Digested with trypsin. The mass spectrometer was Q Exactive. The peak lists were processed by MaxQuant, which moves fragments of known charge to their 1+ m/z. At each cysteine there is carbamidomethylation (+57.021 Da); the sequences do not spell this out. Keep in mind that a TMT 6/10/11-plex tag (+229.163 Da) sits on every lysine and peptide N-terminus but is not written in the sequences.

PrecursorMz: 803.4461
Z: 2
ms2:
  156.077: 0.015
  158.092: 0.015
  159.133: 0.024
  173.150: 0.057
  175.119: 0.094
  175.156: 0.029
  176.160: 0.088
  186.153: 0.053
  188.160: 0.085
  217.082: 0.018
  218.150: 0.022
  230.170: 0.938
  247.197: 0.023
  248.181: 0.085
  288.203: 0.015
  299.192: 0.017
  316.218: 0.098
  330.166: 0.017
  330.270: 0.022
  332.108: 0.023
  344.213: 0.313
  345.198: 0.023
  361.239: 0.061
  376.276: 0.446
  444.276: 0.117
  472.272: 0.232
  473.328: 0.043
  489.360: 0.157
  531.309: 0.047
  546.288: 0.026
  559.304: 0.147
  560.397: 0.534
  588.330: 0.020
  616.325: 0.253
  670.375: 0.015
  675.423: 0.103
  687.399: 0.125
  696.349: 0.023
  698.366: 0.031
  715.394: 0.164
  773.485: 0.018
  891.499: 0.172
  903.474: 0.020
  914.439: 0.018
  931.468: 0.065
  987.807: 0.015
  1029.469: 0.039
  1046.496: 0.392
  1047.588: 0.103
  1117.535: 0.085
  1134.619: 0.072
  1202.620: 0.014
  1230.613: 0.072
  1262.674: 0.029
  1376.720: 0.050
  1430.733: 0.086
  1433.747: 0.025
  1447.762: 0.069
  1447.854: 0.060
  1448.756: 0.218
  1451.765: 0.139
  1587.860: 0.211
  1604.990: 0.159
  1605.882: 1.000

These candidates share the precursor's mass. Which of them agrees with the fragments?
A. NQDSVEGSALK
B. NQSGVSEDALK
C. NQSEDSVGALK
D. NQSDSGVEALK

NQSGVSEDALK, option B.

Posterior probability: 99%
Annotation: 1605.882 -> precursor; 230.170 -> whole tag; 560.397 -> y3; 376.276 -> y1; 1046.496 -> b8; 344.213 -> b1; 616.325 -> b4; 472.272 -> b2; 891.499 -> y6; 715.394 -> b5; 489.360 -> y2; 559.304 -> b3; 687.399 -> a5; 444.276 -> a2; 1047.588 -> y8; 675.423 -> y4; 316.218 -> a1; 1117.535 -> b9; 1134.619 -> y9; 1230.613 -> b10; 931.468 -> b7; 531.309 -> a3; 1029.469 -> b8-NH3; 698.366 -> b5-NH3; 1262.674 -> y10; 332.108 -> int SED; 588.330 -> a4; 903.474 -> a7; 914.439 -> b7-NH3; 217.082 -> int SE; 1202.620 -> a10